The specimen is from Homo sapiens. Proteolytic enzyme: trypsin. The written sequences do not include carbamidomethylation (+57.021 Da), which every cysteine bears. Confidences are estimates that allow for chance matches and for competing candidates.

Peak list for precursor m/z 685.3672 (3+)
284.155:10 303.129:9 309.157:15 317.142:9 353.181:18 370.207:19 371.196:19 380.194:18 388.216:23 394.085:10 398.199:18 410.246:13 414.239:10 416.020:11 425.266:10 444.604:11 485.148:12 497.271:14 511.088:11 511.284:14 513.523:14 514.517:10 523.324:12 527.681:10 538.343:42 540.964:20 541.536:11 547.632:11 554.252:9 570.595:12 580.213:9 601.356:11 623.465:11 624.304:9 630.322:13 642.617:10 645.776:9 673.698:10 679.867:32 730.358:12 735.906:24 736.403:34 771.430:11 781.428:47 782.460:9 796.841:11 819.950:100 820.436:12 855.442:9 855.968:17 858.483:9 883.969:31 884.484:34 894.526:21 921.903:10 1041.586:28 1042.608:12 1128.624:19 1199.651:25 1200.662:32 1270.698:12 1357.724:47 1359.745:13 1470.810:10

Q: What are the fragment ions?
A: y3 +IHR at 425.27 | y4 +L at 538.34 | y6 +QD at 781.43 | y7 +L at 894.53 | y8 +F at 1041.59 | y9 +S at 1128.62 | y10 +A at 1199.65 | y11 +A at 1270.70 | y12 +S at 1357.72 | y13 +I at 1470.81 | y13^2+ at 735.91 | y14^2+ +A at 771.43 | y15^2+ +P at 819.95 | y17^2+ +GA at 883.97 | b10 at 855.44 | b5-18 at 398.20 | PAISAA internal at 511.28 | y13^2+ isotope at 736.40 | y10 isotope at 1200.66

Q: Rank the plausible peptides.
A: SSLGAPAISAASFLQDLIHR (prob. 0.99)